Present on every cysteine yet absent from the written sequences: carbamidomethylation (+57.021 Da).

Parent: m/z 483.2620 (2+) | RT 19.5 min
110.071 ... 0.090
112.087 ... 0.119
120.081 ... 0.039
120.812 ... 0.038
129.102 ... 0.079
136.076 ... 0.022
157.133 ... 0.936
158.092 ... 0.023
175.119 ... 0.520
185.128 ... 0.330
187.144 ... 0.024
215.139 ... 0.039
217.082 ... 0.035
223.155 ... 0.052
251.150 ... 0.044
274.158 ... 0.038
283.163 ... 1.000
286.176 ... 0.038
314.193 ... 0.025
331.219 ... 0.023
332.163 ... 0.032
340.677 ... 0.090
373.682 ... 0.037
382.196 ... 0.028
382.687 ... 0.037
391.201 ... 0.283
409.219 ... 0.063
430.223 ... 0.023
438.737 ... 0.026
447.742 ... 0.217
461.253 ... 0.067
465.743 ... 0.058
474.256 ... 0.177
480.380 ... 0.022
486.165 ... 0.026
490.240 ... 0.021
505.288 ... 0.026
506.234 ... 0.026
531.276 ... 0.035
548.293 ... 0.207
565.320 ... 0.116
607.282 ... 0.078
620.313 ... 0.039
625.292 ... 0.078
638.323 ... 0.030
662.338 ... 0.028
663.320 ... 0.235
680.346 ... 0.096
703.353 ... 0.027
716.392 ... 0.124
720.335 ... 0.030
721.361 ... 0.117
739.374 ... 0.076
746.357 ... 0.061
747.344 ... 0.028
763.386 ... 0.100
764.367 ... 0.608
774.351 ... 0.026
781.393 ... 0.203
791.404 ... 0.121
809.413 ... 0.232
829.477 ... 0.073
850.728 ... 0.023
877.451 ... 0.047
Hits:
* ALTDSFRR (prob. 0.99)
Mods: none
Formula: C41H68N14O13
Calculated mass: 964.5090 Da
Precursor mass error: +0.4 ppm
Species: Homo sapiens
Assignments:
- 112.087: Imm-R-NH3
- 120.081: Imm-F
- 157.133: a(2)
- 158.092: y(1)-NH3
- 175.119: y(1)
- 185.128: b(2)
- 187.144: internal LT-CO
- 215.139: internal LT
- 217.082: internal TD
- 274.158: y(4)-H2O++
- 283.163: y(4)++
- 286.176: b(3)
- 314.193: y(2)-NH3
- 331.219: y(2)
- 332.163: y(5)-NH3++
- 340.677: y(5)++
- 382.196: y(6)-H2O++
- 382.687: y(6)-NH3++
- 391.201: y(6)++
- 438.737: y(7)-H2O++
- 447.742: y(7)++
- 474.256: parent-H2O++
- 506.234: internal DSFR
- 548.293: y(4)-NH3
- 565.320: y(4)
- 662.338: y(5)-H2O
- 663.320: y(5)-NH3
- 680.346: y(5)
- 763.386: y(6)-H2O
- 764.367: y(6)-NH3
- 781.393: y(6)
- 791.404: b(7)
- 877.451: y(7)-NH3

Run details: Organism of origin: Homo sapiens. Experimental condition: material: right atrium biopsy; clinical group: mitral valve regurgitation; fraction: 1. Digestion was done with trypsin. Fragment spectra were generated by HCD and measured on Q Exactive.